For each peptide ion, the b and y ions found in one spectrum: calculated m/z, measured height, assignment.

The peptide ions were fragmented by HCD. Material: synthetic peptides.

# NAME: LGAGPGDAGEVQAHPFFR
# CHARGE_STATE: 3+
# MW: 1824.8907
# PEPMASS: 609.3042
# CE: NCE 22
#m/z|I(rel)|Ion
171.113|0.19|b2
242.150|0.12|b3
299.171|0.25|b4
566.309|0.19|y4
594.301|0.19|y10++
629.820|0.31|y11++
630.802|0.12|b14++
687.333|0.12|y12++
715.844|0.12|y13++
764.371|1.00|y14++
792.881|0.50|y15++
828.400|0.19|y16++
856.911|0.25|y17++

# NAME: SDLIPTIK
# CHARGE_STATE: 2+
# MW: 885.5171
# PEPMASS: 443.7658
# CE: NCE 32
#m/z|I(rel)|Ion
147.113|0.07|y1
203.066|0.27|b2
229.652|0.01|y4++
260.197|0.17|y2
316.150|0.24|b3
361.245|0.08|y3
458.297|1.00|y4
571.381|0.23|y5
684.465|0.16|y6
799.492|0.04|y7

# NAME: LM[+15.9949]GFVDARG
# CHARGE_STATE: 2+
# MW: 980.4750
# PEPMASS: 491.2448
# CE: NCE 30
#m/z|I(rel)|Ion
232.140|0.01|y2
261.127|0.18|b2
303.178|0.38|y3
318.148|0.07|b3
418.204|0.17|y4
434.703|0.14|y8++
465.217|0.02|b4
517.273|0.21|y5
664.341|0.10|y6
721.363|1.00|y7
868.398|0.10|y8

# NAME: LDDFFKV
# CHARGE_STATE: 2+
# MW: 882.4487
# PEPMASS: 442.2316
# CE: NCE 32
#m/z|I(rel)|Ion
118.086|0.09|y1
229.118|0.41|b2
246.181|1.00|y2
344.145|0.30|b3
393.250|0.41|y3
491.214|0.04|b4
540.318|0.20|y4
655.345|0.42|y5
770.372|0.70|y6

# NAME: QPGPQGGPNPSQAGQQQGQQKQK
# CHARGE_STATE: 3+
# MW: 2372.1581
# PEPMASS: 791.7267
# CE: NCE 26
#m/z|I(rel)|Ion
147.113|0.03|y1
226.119|0.06|b2
275.171|0.03|y2
283.140|0.20|b3
358.706|0.01|y6++
380.193|0.17|b4
403.266|0.03|y3
422.735|0.02|y7++
486.765|0.02|y8++
508.251|0.01|b5
531.325|0.03|y4
550.794|0.01|y9++
579.305|0.08|y10++
614.823|0.08|y11++
678.853|0.04|y12++
716.405|0.07|y6
722.369|0.02|y13++
770.895|0.34|y14++
827.916|0.03|y15++
833.390|0.07|b9
844.464|0.02|y7
876.443|0.53|y16++
904.954|0.41|y17++
933.464|1.00|y18++
972.522|0.02|y8
997.494|0.04|y19++
1046.020|0.07|y20++
1074.531|0.17|y21++
1145.533|0.01|b12
1157.602|0.05|y10
1228.639|0.04|y11